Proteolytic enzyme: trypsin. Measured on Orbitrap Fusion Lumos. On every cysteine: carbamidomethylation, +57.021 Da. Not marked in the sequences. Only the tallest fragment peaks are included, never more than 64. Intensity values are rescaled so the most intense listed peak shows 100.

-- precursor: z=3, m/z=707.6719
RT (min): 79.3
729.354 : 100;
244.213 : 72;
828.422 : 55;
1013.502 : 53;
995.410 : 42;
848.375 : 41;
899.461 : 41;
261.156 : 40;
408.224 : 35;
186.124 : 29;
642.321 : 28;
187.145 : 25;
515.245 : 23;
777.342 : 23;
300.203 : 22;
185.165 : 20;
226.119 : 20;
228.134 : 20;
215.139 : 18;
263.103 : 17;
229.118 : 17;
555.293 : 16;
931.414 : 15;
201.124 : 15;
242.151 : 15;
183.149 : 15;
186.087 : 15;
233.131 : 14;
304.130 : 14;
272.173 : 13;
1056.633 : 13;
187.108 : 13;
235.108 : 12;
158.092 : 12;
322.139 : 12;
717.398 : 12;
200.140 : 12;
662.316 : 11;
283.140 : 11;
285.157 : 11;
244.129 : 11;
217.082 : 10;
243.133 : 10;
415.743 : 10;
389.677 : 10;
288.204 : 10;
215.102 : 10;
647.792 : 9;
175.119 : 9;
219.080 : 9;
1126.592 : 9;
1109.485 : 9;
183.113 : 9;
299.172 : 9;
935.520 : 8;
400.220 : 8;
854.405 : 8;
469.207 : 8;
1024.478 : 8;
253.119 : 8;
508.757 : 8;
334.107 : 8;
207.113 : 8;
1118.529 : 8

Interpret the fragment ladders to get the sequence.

The precursor appears at m/z 707.6719 with charge 3+; its neutral mass is 2119.994 Da.

Starting from water plus a proton (19.018), the y series reads from the C-terminus:
y2 261.156: +242.138 = a gap, perhaps E + L/I, or K + N
y3 408.224: +147.068 = F
y4 555.293: +147.069 = F
y5 642.321: +87.028 = S
y6 729.354: +87.033 = S
y7 828.422: +99.068 = V
y8 899.461: +71.039 = A
y9 1013.502: +114.041 = N
y10 1126.592: +113.090 = L/I
Mass difference, last y ion to MH+: 994.41 = a gap (residues unknown)

b series, N-terminal end first, starting from the mass of a proton (1.007):
b2 186.124: +185.117 = a gap, perhaps G + K
b4 400.220: +214.096 = a gap, perhaps D + V
b5 515.245: +115.025 = D
b6 662.316: +147.071 = F
b7 777.342: +115.026 = D
b8 848.375: +71.033 = A
b9 995.410: +147.035 = M(+15.99)

These singly charged ions give only part of the sequence: <185.117><214.096>DFDAM(ox)LNAVSSFF<242.138>. L = Leu or Ile.

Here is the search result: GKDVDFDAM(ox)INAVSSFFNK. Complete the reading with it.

185.117 = GK (calculated 185.116)
214.096 = DV (calculated 214.095)
242.138 = NK (calculated 242.138)
Whole peptide: calculated 2119.988 Da, measured 2119.994.

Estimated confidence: 0.99
Peak labels: 261.156 [y2] | 408.224 [y3] | 555.293 [y4] | 642.321 [y5] | 729.354 [y6] | 828.422 [y7] | 899.461 [y8] | 1013.502 [y9] | 1126.592 [y10] | 186.124 [b2] | 400.220 [b4] | 515.245 [b5] | 662.316 [b6] | 777.342 [b7] | 848.375 [b8] | 995.410 [b9] | 244.129 [y2-NH3] | 283.140 [b3-H2O] | 931.414 [b9-CH4SO] | 158.092 [internal NA-CO] | 186.087 [internal NA] | 187.108 [internal VS] | 200.140 [internal IN-CO] | 207.113 [internal SF-CO] | 215.102 [internal DV] | 219.080 [internal AM(ox)] | 228.134 [internal IN] | 235.108 [internal SF] | 263.103 [internal DF] | 285.157 [internal NAV] | 299.172 [internal INA] | 304.130 [internal SSF-H2O] | 322.139 [internal SSF] | 334.107 [internal DAM(ox)] | 469.207 [internal SSFF]